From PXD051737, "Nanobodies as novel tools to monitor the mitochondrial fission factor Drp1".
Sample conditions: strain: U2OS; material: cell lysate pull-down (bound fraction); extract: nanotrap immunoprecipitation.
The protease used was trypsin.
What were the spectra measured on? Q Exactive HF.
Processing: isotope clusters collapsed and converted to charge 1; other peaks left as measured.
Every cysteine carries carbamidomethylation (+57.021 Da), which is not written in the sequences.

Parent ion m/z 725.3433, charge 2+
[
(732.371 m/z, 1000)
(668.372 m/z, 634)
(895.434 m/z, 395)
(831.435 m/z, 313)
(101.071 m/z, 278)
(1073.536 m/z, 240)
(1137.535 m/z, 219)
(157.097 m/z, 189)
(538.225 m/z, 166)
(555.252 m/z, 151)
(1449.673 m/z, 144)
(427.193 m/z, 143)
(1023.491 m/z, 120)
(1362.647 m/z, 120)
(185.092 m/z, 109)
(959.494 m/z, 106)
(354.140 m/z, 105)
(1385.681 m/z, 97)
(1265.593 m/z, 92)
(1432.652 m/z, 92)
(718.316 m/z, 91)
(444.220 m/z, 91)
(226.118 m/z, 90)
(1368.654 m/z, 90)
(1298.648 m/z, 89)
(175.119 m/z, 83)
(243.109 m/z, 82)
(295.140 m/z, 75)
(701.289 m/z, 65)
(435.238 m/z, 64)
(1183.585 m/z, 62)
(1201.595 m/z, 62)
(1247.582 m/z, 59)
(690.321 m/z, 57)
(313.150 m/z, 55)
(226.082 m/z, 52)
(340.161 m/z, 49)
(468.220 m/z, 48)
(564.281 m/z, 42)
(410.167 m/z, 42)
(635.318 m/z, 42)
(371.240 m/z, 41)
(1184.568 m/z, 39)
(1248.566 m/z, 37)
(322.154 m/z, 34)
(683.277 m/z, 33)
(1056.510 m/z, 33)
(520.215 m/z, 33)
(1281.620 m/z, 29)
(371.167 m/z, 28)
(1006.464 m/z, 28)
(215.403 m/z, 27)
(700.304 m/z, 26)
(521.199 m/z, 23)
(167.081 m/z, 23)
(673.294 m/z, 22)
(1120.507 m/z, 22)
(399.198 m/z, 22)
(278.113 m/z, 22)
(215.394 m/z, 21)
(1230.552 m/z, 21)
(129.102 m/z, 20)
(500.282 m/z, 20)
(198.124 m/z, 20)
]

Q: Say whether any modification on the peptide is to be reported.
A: Yes, report oxidation on M11.

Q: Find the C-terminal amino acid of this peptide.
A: R = arginine.

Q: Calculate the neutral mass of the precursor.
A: 1448.672 Da, from (m/z − 1.00728) × 2.

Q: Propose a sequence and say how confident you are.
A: SPQNQYPAELM[Oxidation]R (confidence 99%)

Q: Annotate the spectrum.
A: 101.071: immonium Q; 157.097: a2+; 167.081: b2-H2O+; 175.119: y1+; 185.092: b2+; 198.124: int. PQ-CO; 226.118: int. PQ; 243.109: int. QN; 295.140: b3-H2O+; 313.150: b3+; 322.154: y2+; 340.161: int. PQN; 371.167: int. QNQ; 371.240: y3-CH4SO+; 399.198: a4+; 410.167: b4-NH3+; 427.193: b4+; 435.238: y3+; 468.220: int. PQNQ; 500.282: y4-CH4SO+; 538.225: b5-NH3+; 555.252: b5+; 564.281: y4+; 635.318: y5+; 668.372: y6-CH4SO+; 690.321: a6+; 700.304: b6-H2O+; 701.289: b6-NH3+; 718.316: b6+; 732.371: y6+; 831.435: y7-CH4SO+; 895.434: y7+; 959.494: y8-CH4SO+; 1006.464: y8-NH3+; 1023.491: y8+; 1073.536: y9-CH4SO+; 1120.507: y9-NH3+; 1137.535: y9+; 1201.595: y10-CH4SO+; 1247.582: y10-H2O+; 1248.566: y10-NH3+; 1265.593: y10+; 1298.648: y11-CH4SO+; 1362.647: y11+; 1449.673: parent+

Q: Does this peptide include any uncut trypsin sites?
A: Missed sites: 0.

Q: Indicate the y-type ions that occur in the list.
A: y1, y2, y3, y4, y5, y6, y7, y8, y9, y10 and y11.